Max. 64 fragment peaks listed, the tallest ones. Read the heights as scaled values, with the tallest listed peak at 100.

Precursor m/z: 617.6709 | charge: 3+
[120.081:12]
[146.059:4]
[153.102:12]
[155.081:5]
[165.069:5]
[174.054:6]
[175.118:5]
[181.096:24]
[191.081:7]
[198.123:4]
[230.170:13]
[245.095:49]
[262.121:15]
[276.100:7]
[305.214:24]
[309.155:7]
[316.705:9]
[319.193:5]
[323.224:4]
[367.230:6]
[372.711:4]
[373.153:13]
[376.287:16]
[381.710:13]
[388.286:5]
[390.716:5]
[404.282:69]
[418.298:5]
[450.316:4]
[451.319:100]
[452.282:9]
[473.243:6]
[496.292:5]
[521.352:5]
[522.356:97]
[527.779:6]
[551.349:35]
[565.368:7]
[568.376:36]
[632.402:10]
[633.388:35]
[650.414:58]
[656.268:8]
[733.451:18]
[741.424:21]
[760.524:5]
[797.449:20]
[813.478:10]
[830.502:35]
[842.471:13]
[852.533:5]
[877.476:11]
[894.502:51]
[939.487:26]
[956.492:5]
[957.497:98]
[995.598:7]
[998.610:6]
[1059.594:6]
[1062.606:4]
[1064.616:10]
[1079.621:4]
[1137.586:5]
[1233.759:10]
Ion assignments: y1 451.319 | y2 522.356 | y3 650.414 | y4 797.449 | y5 894.502 | b1 404.282 | b2 551.349 | b3 741.424 | b4 842.471 | b5 957.497 | y3-H2O 632.402 | y3-NH3 633.388 | y4-CH4SO 733.451 | y4-NH3++ 390.716 | y5-CH4SO 830.502 | y5-NH3 877.476 | b5-H2O 939.487 | b7-CH4SO 1137.586 | a1 376.287 | int. PM(ox) 245.095 | int. M(ox)Q 276.100 | int. PM(ox)Q 373.153 | immonium F 120.081 | whole tag 305.214
First choice: (tmtpro)-VFW(kyn)TDPM(ox)QAK(tmtpro) (probable, 90%)
Elemental formula: C72[13C]14H133N15[15N]4O23S
Calculated monoisotopic mass: 1849.9894 Da
Explained intensity: 73%
Backbone bonds with an ion: 9 of 9
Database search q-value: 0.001
From protein: Low-density lipoprotein receptor-related protein 2 (Lrp2, A2ARV4)
Residues whose order the peaks leave open: none

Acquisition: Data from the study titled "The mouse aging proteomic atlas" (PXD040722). The origin of the sample is Mus musculus. Experimental condition: strain: C57BL/6J; genotype: wild type; mixed in run: ages 6, 15, 24 and 30 months. Enzyme: trypsin. The instrument used was Orbitrap Fusion Lumos.